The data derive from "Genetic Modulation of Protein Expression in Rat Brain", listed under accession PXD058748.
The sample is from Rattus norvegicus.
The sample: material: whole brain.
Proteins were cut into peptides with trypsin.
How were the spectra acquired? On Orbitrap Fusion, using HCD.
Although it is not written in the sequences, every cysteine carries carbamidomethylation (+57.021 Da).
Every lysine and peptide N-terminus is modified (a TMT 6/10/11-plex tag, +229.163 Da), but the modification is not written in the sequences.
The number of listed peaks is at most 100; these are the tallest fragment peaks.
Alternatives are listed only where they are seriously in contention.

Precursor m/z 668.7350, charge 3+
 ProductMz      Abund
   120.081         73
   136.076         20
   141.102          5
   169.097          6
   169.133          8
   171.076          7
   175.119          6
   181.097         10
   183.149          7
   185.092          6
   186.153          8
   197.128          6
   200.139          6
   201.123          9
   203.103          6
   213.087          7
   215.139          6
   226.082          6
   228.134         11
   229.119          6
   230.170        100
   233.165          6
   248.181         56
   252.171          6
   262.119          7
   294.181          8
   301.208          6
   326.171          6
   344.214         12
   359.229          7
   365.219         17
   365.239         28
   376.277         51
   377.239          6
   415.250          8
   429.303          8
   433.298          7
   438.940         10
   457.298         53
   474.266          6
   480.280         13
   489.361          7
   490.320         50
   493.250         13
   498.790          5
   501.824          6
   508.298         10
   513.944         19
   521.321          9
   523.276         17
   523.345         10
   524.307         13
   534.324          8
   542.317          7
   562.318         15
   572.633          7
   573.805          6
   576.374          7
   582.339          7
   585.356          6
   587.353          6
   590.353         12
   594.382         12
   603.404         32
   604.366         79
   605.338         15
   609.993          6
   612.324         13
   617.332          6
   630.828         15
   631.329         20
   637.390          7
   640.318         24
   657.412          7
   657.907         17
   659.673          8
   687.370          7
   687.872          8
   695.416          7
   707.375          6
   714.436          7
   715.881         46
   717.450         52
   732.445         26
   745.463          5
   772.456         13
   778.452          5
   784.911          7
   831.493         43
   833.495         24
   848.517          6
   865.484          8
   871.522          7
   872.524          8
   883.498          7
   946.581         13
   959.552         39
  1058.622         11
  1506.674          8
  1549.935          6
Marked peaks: 376.277: y1+ | 490.320: y2+ | 603.404: y3+ | 732.445: y4+ | 833.495: y5+ | 946.581: y6+ | 587.353: y8++ | 344.214: b1+ | 457.298: b2+ | 604.366: b3+ | 717.450: b4+ | 831.493: b5+ | 959.552: b6+ | 1058.622: b7+ | 714.436: y4-H2O+ | 429.303: a2+ | 576.374: a3+ | 120.081: F immonium | 230.170: intact tag
Call: NIFLNQVLTEINK (99%)
Elemental formula: C86[13C]8H156N20[15N]2O25
Precursor mass error: +0.5 ppm
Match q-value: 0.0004
Protein: Exocyst complex component 4 (Exoc4, Q62824)
Location: 535-547
Residues the ladder does not order: none